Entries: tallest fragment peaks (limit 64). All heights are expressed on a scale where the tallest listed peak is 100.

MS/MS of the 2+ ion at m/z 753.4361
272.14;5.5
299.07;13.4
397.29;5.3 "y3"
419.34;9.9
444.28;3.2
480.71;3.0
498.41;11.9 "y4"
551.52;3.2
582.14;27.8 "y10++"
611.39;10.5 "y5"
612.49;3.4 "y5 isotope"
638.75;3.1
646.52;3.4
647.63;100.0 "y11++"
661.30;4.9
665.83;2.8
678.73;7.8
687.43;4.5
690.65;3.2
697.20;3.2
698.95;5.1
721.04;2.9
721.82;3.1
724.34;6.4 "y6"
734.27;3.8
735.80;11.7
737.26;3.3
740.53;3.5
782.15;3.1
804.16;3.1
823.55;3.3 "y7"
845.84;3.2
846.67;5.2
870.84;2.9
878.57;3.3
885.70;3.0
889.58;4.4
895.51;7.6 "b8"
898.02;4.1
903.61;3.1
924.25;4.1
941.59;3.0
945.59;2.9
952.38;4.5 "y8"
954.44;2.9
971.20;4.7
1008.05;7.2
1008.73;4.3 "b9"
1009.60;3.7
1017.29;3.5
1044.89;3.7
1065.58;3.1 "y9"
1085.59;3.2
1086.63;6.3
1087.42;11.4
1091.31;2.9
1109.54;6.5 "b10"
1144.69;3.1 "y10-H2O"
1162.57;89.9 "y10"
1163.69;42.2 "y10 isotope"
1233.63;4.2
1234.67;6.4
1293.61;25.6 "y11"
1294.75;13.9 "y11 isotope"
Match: IVMPLEVLLTSYK (secure, 99%)
Mods: none
Formula: C71H120N14O19S
Calculated mass: 1504.8575 Da
Cleavages seen: 9 of 12
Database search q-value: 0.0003
Measured neutral mass: 1504.858 Da
Order taken from the database: I1-V2, S11-K13

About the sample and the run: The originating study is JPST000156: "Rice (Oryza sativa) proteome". Origin (species): Oryza sativa. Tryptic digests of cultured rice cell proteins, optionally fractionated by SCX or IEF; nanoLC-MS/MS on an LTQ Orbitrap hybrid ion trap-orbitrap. Experimental condition: material: undifferentiated cultured cells; extract: tryptic digest. Proteolysis was carried out with trypsin. MS used: LTQ Orbitrap. Fragment masses are of low resolution, good to about 0.5 m/z.